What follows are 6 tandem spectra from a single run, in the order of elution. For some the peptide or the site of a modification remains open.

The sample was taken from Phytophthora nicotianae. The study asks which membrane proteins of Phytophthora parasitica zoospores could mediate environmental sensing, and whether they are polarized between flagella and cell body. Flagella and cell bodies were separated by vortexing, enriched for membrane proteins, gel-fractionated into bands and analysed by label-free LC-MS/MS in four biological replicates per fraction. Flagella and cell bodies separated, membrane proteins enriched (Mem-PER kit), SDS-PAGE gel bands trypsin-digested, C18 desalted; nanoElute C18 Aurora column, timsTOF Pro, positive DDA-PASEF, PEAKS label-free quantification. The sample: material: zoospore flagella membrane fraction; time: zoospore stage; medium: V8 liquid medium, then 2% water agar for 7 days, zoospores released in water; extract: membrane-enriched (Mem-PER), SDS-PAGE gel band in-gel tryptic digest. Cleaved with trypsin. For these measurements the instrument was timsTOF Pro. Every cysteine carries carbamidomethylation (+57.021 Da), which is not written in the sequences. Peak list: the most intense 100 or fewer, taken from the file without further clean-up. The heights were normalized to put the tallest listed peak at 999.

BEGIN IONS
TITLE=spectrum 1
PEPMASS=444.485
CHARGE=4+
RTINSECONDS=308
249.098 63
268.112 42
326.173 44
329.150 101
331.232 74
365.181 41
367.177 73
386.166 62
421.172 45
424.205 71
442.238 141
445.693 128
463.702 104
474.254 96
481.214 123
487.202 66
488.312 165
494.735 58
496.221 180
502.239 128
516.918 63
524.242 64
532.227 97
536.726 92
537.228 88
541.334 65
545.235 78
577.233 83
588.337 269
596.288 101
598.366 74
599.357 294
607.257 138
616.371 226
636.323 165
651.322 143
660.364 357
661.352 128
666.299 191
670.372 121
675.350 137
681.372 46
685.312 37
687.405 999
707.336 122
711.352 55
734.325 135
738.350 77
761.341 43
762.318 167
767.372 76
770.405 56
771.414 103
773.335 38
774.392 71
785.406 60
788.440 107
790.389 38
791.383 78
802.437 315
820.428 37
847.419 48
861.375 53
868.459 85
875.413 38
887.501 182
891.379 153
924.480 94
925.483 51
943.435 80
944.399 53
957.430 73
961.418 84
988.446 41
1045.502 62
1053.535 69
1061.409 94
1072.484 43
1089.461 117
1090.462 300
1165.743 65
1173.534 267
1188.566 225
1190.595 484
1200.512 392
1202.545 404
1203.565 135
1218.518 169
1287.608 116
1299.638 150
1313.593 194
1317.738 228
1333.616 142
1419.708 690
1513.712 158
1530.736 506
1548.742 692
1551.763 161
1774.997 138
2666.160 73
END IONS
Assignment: LIETQHEHQAEQLAK [99%]
Annotation: y3+ at 331.23, y5+ at 588.34, y9+ at 1053.54, y10+ at 1190.60, y12+ at 1419.71, y13+ at 1548.74, y13+++ at 516.92, y7-NH3+ at 770.41, y11-NH3++ at 651.32, y13-H2O+ at 1530.74, int. QHEH at 532.23

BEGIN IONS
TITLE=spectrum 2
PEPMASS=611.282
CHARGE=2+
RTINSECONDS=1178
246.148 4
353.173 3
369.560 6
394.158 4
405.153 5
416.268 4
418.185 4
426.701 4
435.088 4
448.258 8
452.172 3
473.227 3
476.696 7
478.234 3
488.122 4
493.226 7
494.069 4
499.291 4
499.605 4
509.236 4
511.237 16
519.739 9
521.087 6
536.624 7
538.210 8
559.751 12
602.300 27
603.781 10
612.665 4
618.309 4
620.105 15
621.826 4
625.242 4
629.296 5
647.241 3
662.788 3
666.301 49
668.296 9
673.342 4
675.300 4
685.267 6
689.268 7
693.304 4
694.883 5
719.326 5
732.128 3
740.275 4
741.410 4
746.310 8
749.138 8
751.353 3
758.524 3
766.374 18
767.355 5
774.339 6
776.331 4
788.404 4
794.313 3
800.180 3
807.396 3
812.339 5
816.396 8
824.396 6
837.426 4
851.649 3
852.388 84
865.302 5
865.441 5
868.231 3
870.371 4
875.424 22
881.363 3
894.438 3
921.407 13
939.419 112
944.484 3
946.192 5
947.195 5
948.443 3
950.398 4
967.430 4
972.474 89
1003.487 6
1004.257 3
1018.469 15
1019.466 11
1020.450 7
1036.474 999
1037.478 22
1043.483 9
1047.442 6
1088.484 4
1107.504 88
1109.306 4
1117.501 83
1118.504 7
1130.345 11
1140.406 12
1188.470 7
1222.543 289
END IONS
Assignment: NAPSWM[Oxidation]AICR [50%]; or NAPSWM[Oxidation]ALCR [50%]
I/L variants: identical fragment masses.
Annotation, assuming the first: y5+ at 666.30, y6+ at 852.39, y6++ at 426.70, y7+ at 939.42, y8+ at 1036.47, y9+ at 1107.50, b9+ at 1047.44, y6-NH3++ at 418.19, y7-CH4SO+ at 875.42, y7-H2O+ at 921.41, y8-CH4SO+ at 972.47, y8-H2O+ at 1018.47, b8-NH3+ at 870.37, y8-H2O+ 13C at 1019.47, y8+ 13C at 1037.48

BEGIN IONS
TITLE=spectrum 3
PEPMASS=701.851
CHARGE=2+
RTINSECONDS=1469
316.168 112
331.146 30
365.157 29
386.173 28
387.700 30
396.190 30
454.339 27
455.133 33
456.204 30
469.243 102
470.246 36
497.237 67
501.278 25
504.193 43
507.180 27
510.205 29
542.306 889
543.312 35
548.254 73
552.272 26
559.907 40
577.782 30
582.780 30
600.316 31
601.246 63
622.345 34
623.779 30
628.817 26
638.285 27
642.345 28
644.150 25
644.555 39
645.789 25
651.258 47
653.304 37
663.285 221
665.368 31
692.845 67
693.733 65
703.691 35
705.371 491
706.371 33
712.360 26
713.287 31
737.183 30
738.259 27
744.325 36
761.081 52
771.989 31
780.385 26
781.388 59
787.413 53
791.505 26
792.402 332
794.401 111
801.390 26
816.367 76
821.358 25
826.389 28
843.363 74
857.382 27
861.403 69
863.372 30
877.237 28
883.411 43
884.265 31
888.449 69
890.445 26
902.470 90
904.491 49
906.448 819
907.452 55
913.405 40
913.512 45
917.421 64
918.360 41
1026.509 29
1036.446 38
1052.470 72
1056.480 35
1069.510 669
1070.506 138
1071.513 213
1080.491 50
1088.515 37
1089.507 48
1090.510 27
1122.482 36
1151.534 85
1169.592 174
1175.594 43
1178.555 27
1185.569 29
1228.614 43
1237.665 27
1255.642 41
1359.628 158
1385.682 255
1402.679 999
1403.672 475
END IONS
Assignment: FSVYNSYPNVGR [90%]
Annotation: y5+ at 542.31, y6+ at 705.37, y7+ at 792.40, y8+ at 906.45, y9+ at 1069.51, b4+ at 497.24, y7-H2O++ at 387.70, b3-H2O+ at 316.17, b7-H2O+ at 843.36, a4+ at 469.24, prec-H2O++ at 692.85, prec+ at 1402.68, a4+ 13C at 470.25, y5+ 13C at 543.31, y6+ 13C at 706.37, y8+ 13C at 907.45, y9+ 13C at 1070.51, prec+ 13C at 1403.67

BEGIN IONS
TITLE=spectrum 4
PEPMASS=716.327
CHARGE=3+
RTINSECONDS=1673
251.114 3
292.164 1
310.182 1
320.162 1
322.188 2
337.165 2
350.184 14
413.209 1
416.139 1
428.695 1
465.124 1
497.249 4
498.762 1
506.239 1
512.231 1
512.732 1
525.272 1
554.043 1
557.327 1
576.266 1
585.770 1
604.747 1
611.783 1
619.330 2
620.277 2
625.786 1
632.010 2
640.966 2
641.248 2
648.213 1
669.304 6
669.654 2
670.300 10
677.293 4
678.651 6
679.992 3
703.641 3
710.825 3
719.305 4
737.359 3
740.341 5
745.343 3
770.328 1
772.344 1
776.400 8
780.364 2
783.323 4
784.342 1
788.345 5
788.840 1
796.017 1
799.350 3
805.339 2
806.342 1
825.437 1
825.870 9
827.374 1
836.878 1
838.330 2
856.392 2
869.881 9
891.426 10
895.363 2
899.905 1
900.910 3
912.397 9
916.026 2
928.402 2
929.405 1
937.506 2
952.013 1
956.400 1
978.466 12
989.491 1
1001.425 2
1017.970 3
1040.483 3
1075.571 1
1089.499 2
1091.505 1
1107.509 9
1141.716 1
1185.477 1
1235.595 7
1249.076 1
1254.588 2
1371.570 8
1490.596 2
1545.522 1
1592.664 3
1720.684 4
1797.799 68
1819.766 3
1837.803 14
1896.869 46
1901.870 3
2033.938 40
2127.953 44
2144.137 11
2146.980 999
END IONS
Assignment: [Acetyl]-AHVFGDNEKESDFGYVYK [90%]
Annotation: y2+ at 310.18, y6+ at 776.40, y7+ at 891.43, y8+ at 978.47, y9+ at 1107.51, y10+ at 1235.60, y14++ at 825.87, y15+ at 1797.80, y16+ at 1896.87, y17+ at 2033.94, y17+++ at 678.65, b2+ at 251.11, b3+ at 350.18, b4+ at 497.25, b6+ at 669.30, b8+ at 912.40, b9+ at 1040.48, b12+ at 1371.57, b14++ at 788.35, b15++ at 869.88, b16+ at 1837.80, y2-H2O+ at 292.16, y9-H2O+ at 1089.50, b8-NH3+ at 895.36, b9-NH3++ at 512.23, b10-H2O++ at 576.27, b11-NH3++ at 620.28, b12-H2O++ at 677.29, a3+ at 322.19, prec+ at 2146.98, b14++ 13C at 788.84

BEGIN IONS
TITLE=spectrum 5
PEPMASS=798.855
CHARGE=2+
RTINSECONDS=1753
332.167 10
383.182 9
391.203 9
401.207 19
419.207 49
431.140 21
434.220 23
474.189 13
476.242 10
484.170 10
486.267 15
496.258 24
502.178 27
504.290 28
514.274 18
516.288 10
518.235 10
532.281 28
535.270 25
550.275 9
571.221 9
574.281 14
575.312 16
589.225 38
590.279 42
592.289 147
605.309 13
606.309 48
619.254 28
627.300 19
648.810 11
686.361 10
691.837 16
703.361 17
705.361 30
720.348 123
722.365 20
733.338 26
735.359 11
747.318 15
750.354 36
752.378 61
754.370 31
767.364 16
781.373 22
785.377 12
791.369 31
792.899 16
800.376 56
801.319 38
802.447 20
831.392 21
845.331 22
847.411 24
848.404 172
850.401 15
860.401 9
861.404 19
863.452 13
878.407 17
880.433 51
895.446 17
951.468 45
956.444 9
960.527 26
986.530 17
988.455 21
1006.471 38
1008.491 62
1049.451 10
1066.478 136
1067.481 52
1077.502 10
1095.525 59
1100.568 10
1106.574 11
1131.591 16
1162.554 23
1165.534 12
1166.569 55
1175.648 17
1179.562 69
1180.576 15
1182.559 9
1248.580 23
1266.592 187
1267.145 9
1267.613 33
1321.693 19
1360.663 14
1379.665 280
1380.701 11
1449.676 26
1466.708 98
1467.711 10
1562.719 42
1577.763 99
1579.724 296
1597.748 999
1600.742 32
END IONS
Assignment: GEDEASGAQFADLMR [90%]
Annotation: y5+ at 605.31, y6+ at 752.38, y7+ at 880.43, y8+ at 951.47, y8++ at 476.24, y9+ at 1008.49, y10+ at 1095.53, y11+ at 1166.57, b4+ at 431.14, b5+ at 502.18, b9+ at 845.33, y6-NH3+ at 735.36, y10-H2O+ at 1077.50, b5-H2O+ at 484.17

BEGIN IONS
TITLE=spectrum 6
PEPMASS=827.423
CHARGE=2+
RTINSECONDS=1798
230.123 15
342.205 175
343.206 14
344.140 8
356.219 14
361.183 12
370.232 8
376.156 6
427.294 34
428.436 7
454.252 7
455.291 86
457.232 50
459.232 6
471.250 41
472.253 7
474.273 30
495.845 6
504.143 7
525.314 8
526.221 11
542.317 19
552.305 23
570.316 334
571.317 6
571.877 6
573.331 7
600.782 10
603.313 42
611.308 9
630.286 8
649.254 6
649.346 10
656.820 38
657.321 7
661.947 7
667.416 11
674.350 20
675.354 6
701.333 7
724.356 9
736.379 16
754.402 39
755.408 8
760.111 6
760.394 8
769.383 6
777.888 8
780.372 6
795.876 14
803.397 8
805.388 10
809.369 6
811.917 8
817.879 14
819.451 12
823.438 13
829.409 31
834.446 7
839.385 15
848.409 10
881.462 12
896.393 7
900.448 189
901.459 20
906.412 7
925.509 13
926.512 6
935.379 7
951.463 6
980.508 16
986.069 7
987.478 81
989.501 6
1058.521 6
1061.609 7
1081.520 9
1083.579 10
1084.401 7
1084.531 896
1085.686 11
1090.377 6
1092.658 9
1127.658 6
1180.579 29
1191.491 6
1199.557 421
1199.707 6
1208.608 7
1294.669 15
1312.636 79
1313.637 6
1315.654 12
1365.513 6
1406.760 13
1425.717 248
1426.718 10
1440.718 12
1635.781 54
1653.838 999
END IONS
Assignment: VELLDPSPEAEIGER [99%]
Annotation: y3+ at 361.18, y4+ at 474.27, y5+ at 603.31, y6+ at 674.35, y7+ at 803.40, y8+ at 900.45, y9+ at 987.48, y10+ at 1084.53, y11+ at 1199.56, y12+ at 1312.64, y12++ at 656.82, y13+ at 1425.72, y14++ at 777.89, b3+ at 342.21, b4+ at 455.29, b5+ at 570.32, b7+ at 754.40, b9+ at 980.51, b11+ at 1180.58, y14-NH3++ at 769.38, b5-H2O+ at 552.31, a4+ at 427.29, a5+ at 542.32, prec+ at 1653.84, int. ELL at 356.22, int. ELLD at 471.25, b3+ 13C at 343.21, int. ELLD 13C at 472.25, b5+ 13C at 571.32, y12++ 13C at 657.32, y6+ 13C at 675.35, b7+ 13C at 755.41, y8+ 13C at 901.46, y12+ 13C at 1313.64, y13+ 13C at 1426.72